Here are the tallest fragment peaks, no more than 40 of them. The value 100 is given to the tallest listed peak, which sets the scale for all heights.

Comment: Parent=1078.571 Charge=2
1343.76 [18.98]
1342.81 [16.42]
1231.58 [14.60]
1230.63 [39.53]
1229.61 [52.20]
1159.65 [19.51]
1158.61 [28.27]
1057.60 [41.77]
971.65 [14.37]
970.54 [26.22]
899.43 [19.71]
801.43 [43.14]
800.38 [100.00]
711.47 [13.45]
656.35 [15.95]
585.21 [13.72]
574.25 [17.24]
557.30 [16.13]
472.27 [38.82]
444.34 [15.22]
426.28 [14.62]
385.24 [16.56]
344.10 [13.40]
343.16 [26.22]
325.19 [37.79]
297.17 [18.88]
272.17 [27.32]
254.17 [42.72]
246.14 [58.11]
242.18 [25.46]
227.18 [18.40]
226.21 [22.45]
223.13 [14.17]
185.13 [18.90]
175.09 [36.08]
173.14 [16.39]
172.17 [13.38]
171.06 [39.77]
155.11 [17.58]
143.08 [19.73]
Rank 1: AVATPGVAFIATSAVPENVDAR
Match probability: 0.99
PTMs: none
Molecular formula: C95H154N26O31
Bond coverage: 13 of 21
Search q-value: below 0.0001
Protein match: Cell division control protein Cdc48 (MSMEG_0858, A0QQS4)
Residues the ladder does not order: A1-V2, P5-F9, P16-E17, N18-D20
Fragment annotation:
175.09 y1+
246.14 y2+
574.25 y5+
800.38 y7+
899.43 y8+
970.54 y9+
1057.60 y10+
1158.61 y11+
1229.61 y12+
1342.81 y13+
171.06 b2+
242.18 b3+
343.16 b4+
557.30 y5-NH3+
325.19 b4-H2O+
143.08 a2+
801.43 y7+ isotope
971.65 y9+ isotope
1159.65 y11+ isotope
1230.63 y12+ isotope

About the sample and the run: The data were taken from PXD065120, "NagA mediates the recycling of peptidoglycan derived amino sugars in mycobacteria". Sample from Mycolicibacterium smegmatis. Conditions of this sample: material: whole cells; medium: Middlebrook 7H9; time: mid-exponential phase (OD600 0.8); genotype: nagA deletion mutant. Cleavage enzyme: trypsin. Instrument used: Orbitrap Fusion. The fragment scans are low resolution (about ±0.5 m/z).